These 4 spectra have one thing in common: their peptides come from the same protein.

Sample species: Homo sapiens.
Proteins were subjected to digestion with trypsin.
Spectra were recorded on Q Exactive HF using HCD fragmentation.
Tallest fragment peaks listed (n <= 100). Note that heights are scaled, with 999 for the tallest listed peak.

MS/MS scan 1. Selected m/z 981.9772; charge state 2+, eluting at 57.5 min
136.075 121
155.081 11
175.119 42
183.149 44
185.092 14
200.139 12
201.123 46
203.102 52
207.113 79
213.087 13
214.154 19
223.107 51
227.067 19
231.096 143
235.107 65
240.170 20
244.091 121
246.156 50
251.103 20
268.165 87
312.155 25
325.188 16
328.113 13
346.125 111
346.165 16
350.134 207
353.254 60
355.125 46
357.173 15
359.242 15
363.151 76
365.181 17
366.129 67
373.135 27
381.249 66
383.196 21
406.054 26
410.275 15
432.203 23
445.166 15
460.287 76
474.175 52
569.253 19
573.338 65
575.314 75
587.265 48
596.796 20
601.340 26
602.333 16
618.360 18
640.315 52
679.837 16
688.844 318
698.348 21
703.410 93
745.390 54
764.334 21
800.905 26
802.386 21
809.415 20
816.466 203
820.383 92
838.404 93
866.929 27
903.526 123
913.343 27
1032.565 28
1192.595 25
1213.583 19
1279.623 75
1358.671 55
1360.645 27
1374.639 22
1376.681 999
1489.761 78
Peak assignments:
- 175.119: y1
- 246.156: y2
- 359.242: y3
- 460.287: y4
- 575.314: y5
- 703.410: y6
- 903.526: y8
- 1032.565: y9
- 1192.595: y10
- 596.796: y10^2
- 1279.623: y11
- 640.315: y11^2
- 1376.681: y12
- 688.844: y12^2
- 1489.761: y13
- 745.390: y13^2
- 809.415: y14^2
- 866.929: y15^2
- 231.096: b2
- 346.125: b3
- 474.175: b4
- 587.265: b5
- 1358.671: y12-H2O
- 679.837: y12-H2O^2
- 800.905: y14-NH3^2
- 213.087: b2-H2O
- 328.113: b3-H2O
- 569.253: b5-H2O
- 203.102: a2
- 185.092: PS internal
- 201.123: SL internal
- 244.091: DQ internal
- 355.125: EDQ-H2O internal
- 357.173: DQL internal
- 373.135: EDQ internal
Likeliest peptide: TEDQLPSC[Carbamidomethyl]ESLKDTIAR
Assignment confidence: 99%

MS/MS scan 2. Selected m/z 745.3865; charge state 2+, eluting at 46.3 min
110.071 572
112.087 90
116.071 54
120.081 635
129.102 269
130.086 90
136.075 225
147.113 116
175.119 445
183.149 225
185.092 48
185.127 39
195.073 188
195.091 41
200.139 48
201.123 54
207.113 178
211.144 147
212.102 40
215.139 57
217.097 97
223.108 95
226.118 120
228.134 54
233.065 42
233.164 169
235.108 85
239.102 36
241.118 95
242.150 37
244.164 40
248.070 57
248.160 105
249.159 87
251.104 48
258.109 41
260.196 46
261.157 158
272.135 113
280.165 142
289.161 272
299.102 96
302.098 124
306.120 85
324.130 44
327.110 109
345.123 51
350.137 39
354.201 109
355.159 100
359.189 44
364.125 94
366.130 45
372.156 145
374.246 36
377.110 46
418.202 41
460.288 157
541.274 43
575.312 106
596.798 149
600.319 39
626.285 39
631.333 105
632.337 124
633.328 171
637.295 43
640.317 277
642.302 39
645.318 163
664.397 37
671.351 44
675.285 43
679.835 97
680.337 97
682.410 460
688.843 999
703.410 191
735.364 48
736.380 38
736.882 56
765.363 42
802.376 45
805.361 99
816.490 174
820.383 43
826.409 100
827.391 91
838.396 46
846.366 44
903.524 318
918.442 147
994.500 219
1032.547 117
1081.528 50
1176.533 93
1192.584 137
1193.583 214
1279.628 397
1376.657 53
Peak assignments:
- 175.119: y1
- 460.288: y4
- 575.312: y5
- 703.410: y6
- 816.490: y7
- 903.524: y8
- 1192.584: y10
- 596.798: y10^2
- 1279.628: y11
- 640.317: y11^2
- 688.843: y12^2
- 211.144: b2
- 679.835: y12-H2O^2
- 680.337: y12-NH3^2
- 280.165: b3-H2O
- 183.149: a2
- 736.380: p-H2O^2
- 327.110: PSC[Carbamidomethyl]-H2O internal
- 345.123: PSC[Carbamidomethyl] internal
- 377.110: SC[Carbamidomethyl]E internal
- 112.087: Imm-R-NH3
- 736.882: p-H2O^2 13C
Likeliest peptide: LPSC[Carbamidomethyl]ESLKDTIAR
Assignment confidence: 99%

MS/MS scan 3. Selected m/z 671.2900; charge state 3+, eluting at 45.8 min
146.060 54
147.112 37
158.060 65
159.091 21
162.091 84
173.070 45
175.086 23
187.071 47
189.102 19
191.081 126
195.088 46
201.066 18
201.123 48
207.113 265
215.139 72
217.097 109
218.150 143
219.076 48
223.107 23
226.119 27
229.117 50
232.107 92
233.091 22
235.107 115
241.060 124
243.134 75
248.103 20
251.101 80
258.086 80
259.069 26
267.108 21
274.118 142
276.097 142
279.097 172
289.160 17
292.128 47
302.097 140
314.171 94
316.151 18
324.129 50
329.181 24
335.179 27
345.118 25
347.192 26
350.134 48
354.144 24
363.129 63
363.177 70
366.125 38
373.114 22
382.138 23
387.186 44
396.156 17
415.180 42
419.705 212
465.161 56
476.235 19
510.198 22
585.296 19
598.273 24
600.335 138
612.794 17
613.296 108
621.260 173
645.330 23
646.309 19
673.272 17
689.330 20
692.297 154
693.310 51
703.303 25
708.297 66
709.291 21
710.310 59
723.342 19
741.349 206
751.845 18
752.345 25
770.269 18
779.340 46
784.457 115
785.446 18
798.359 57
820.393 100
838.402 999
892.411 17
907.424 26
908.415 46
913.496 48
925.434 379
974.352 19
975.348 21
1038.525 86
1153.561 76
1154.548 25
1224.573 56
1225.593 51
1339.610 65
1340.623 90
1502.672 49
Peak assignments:
- 147.112: y1
- 218.150: y2
- 347.192: y3
- 476.235: y4
- 613.296: y5
- 741.349: y7
- 838.402: y8
- 419.705: y8^2
- 925.434: y9
- 1038.525: y10
- 1224.573: y12
- 612.794: y12^2
- 1339.610: y13
- 1502.672: y14
- 751.845: y14^2
- 235.107: b2
- 292.128: b3
- 510.198: b4
- 974.352: b8
- 201.123: y2-NH3
- 329.181: y3-H2O
- 723.342: y7-H2O
- 820.393: y8-H2O
- 907.424: y9-H2O
- 908.415: y9-NH3
- 217.097: b2-H2O
- 274.118: b3-H2O
- 770.269: b6-H2O
- 207.113: a2
- 187.071: DA internal
- 195.088: GH internal
- 226.119: PAG internal
- 229.117: DL internal
- 248.103: GW[Dioxidation]-CO internal
- 251.101: YD-CO internal
- 267.108: HE internal
- 276.097: GW[Dioxidation] internal
- 279.097: YD internal
- 302.097: DAD internal
- 316.151: DLS internal
- 324.129: GHE internal
- 345.118: SGW[Dioxidation]-H2O internal
- 350.134: YDA internal
- 354.144: W[Dioxidation]Y-CO internal
- 363.129: SGW[Dioxidation] internal
- 363.177: PAGH internal
- 382.138: W[Dioxidation]Y internal
- 387.186: ADLS internal
- 415.180: DADL internal
- 465.161: YDAD internal
- 621.260: PAGHEE internal
- 159.091: Imm-W
- 752.345: y14^2 13C
- 975.348: b8 13C
- 1340.623: y13 13C
Likeliest peptide: FSGW[Dioxidation]YDADLSPAGHEEAK
Assignment confidence: 90%

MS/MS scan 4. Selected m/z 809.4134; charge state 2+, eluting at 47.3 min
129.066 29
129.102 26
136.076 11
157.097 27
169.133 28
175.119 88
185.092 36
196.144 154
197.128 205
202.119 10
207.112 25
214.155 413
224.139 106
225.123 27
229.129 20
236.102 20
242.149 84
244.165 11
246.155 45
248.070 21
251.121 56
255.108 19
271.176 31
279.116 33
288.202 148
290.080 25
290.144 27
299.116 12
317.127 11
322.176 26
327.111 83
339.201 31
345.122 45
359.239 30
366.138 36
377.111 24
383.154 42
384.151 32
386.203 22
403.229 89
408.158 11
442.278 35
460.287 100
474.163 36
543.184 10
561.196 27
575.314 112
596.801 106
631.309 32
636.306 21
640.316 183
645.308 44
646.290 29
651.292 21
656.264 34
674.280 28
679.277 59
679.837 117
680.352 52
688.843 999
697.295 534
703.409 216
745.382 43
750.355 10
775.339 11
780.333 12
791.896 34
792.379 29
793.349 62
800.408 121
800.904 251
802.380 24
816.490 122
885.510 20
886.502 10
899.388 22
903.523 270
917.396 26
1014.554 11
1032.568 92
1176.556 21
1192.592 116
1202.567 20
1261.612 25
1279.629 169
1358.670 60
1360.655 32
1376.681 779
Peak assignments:
- 175.119: y1
- 246.155: y2
- 359.239: y3
- 460.287: y4
- 575.314: y5
- 703.409: y6
- 816.490: y7
- 903.523: y8
- 1032.568: y9
- 1192.592: y10
- 596.801: y10^2
- 1279.629: y11
- 640.316: y11^2
- 1376.681: y12
- 688.843: y12^2
- 745.382: y13^2
- 242.149: b2
- 339.201: b3
- 229.129: y2-NH3
- 442.278: y4-H2O
- 885.510: y8-H2O
- 886.502: y8-NH3
- 1014.554: y9-H2O
- 1261.612: y11-H2O
- 631.309: y11-H2O^2
- 1358.670: y12-H2O
- 679.837: y12-H2O^2
- 224.139: b2-H2O
- 225.123: b2-NH3
- 322.176: b3-NH3
- 697.295: b6-H2O
- 214.155: a2
- 800.408: p-H2O^2
- 800.904: p-NH3^2
- 157.097: PS-CO internal
- 185.092: PS internal
- 248.070: SC[Carbamidomethyl] internal
- 290.080: C[Carbamidomethyl]E internal
- 327.111: PSC[Carbamidomethyl]-H2O internal
- 345.122: PSC[Carbamidomethyl] internal
- 377.111: SC[Carbamidomethyl]E internal
- 474.163: PSC[Carbamidomethyl]E internal
- 561.196: PSC[Carbamidomethyl]ES internal
- 674.280: PSC[Carbamidomethyl]ESL internal
Likeliest peptide: QLPSC[Carbamidomethyl]ESLKDTIAR
Assignment confidence: 99%

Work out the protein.
Phosphoglycerate mutase 1 (PGAM1, P18669).

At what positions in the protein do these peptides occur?
FSGWYDADLSPAGHEEAK (22-39), TEDQLPSCESLKDTIAR (146-162), QLPSCESLKDTIAR (149-162), LPSCESLKDTIAR (150-162).

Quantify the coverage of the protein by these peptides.
The covered part amounts to 35 of 254 residues (14%).